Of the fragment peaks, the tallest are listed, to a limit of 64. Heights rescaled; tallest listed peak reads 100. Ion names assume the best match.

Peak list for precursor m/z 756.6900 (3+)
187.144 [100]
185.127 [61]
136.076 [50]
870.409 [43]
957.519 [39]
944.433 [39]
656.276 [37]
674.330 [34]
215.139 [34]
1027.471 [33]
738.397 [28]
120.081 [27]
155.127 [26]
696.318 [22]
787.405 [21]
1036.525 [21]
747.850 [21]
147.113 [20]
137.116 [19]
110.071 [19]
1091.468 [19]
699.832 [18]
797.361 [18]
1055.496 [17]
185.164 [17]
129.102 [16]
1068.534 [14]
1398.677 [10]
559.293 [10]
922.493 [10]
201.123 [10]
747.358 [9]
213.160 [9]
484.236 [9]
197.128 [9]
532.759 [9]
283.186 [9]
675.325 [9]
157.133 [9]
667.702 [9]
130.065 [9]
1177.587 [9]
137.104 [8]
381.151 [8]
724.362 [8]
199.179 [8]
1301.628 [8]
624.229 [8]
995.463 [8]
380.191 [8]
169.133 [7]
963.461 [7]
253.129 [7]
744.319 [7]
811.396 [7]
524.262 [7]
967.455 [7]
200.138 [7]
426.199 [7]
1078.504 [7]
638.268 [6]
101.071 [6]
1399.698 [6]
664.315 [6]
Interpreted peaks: 101.071 = imm Q; 110.071 = imm H; 120.081 = imm F; 129.102 = y1-H2O+; 136.076 = imm Y; 147.113 = y1+; 157.133 = internal IA-CO; 185.127 = internal IA; 187.144 = a2+; 197.128 = b2-H2O+; 215.139 = b2+; 381.151 = internal HQD; 484.236 = b9++; 532.759 = b10++; 696.318 = y5+; 699.832 = y11++; 797.361 = y6+; 870.409 = b8+; 944.433 = y7+; 967.455 = b9+; 995.463 = y17-CH4SO++; 1027.471 = y17++; 1091.468 = y8+; 1177.587 = b11+; 1301.628 = y10+; 1398.677 = y11+
Proposed sequence: TIAGFHQDPPLM[+15.9949]FTEEYQK (very high, 99%)
Theoretical neutral mass: 2267.0569 Da; Precursor mass error: -3.8 ppm; Matched intensity: 55%; Source protein: Beta-glucuronidase (GUSB, P08236); Species: Homo sapiens; Measured neutral mass: 2267.048 Da

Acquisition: Source species: Homo sapiens. Acquired with HCD fragmentation.